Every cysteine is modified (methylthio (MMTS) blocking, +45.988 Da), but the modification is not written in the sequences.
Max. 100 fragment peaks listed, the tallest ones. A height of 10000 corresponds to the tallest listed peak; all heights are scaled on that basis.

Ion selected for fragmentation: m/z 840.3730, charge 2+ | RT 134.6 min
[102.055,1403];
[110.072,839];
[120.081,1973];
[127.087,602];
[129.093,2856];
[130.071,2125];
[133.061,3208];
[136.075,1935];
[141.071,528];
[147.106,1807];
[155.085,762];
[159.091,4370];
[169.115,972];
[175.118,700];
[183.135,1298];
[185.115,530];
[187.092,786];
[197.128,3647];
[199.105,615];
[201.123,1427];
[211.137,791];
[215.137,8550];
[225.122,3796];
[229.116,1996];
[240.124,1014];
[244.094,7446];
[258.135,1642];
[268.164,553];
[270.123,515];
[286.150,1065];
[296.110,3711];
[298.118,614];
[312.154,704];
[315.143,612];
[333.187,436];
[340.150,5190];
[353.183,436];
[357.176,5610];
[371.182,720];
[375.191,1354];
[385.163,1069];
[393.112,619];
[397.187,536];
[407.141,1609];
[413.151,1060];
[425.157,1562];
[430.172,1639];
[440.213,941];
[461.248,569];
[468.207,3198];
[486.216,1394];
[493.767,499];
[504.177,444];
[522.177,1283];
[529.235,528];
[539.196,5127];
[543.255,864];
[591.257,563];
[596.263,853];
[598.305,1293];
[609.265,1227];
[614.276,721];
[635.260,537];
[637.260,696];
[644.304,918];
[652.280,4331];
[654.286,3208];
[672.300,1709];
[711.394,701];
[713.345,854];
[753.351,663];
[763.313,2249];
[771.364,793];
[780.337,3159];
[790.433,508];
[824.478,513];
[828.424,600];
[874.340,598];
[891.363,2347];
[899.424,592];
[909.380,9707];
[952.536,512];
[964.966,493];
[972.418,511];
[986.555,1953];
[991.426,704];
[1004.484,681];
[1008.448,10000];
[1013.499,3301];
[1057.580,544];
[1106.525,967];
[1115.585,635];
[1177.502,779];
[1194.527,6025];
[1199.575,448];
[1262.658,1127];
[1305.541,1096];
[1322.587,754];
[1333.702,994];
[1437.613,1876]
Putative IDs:
#1 ELDQWVEQLNECK	confident
Modifications: only the fixed ones; Molecular formula: C71H110N18O25S2; Precursor error: -1.0 ppm; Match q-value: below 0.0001; Order not shown by the fragments: E1-L2, C12-K13
Ions assigned: 296.110 (y(2)) | 425.157 (y(3)) | 539.196 (y(4)) | 652.280 (y(5)) | 780.337 (y(6)) | 909.380 (y(7)) | 1008.448 (y(8)) | 1194.527 (y(9)) | 1322.587 (y(10)) | 1437.613 (y(11)) | 486.216 (b(4)) | 672.300 (b(5)) | 771.364 (b(6)) | 407.141 (y(3)-H2O) | 763.313 (y(6)-NH3) | 891.363 (y(7)-H2O) | 991.426 (y(8)-NH3) | 1177.502 (y(9)-NH3) | 225.122 (b(2)-H2O) | 340.150 (b(3)-H2O) | 468.207 (b(4)-H2O) | 654.286 (b(5)-H2O) | 753.351 (b(6)-H2O) | 102.055 (a(1)) | 215.137 (a(2)) | 644.304 (a(5)) | 201.123 (int LD-CO) | 229.116 (int LD) | 244.094 (int DQ) | 315.143 (int QW) | 357.176 (int LDQ) | 430.172 (int DQW) | 543.255 (int LDQW) | 159.091 (imm W)

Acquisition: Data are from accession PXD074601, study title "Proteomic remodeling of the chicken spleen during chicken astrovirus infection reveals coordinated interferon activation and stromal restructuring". Sample species: Gallus gallus. Conditions of this sample: strain: specific-pathogen-free White Leghorn; material: spleen; time: 4 days post-infection. The proteins had been digested by trypsin. Recorded on Q Exactive.